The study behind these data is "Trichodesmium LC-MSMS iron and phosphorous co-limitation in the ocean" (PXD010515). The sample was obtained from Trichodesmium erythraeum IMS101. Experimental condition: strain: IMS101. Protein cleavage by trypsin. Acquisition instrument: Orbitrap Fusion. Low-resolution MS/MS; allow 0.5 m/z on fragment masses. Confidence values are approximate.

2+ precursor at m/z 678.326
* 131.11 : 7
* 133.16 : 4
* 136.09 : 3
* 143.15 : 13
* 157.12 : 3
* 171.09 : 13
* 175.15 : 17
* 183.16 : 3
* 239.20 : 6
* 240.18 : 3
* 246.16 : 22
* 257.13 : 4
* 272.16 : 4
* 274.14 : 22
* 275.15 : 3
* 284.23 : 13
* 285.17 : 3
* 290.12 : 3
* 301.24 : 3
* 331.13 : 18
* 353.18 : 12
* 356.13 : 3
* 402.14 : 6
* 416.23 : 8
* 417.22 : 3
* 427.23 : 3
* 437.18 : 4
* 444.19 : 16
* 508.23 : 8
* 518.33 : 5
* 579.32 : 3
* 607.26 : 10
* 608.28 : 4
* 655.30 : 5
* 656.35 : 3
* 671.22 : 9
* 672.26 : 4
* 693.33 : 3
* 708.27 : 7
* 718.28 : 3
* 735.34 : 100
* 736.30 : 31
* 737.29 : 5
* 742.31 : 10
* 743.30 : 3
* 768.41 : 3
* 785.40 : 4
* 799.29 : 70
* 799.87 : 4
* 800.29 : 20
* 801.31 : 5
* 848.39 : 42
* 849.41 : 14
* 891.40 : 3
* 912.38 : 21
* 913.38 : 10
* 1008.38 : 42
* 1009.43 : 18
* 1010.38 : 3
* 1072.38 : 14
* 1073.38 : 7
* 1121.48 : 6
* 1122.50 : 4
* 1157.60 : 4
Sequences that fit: {"GIIC[Carbamidomethyl]IGAYAM[Oxidation]DR": "99%"}
Formula: C57H94N16O18S2
Calculated monoisotopic mass: 1354.6373 Da
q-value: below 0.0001
Source protein: ThiJ/PfpI (Tery_5019, Q10UZ3)
Species: Trichodesmium erythraeum
Annotation: 799.29 -> y7+; 848.39 -> b8+; 912.38 -> y8+; 175.15 -> y1+; 444.19 -> b4+; 1072.38 -> y9+; 849.41 -> b8+ isotope; 143.15 -> a2+; 284.23 -> b3+; 171.09 -> b2+; 913.38 -> y8+ isotope; 742.31 -> y6+; 671.22 -> y5+; 508.23 -> y4+; 416.23 -> a4+; 1073.38 -> y9+ isotope; 272.16 -> y2-H2O+; 437.18 -> y3+; 672.26 -> y5+ isotope; 891.40 -> a9+; 743.30 -> y6+ isotope; 136.09 -> imm(Y); 157.12 -> y1-H2O+; 290.12 -> y2+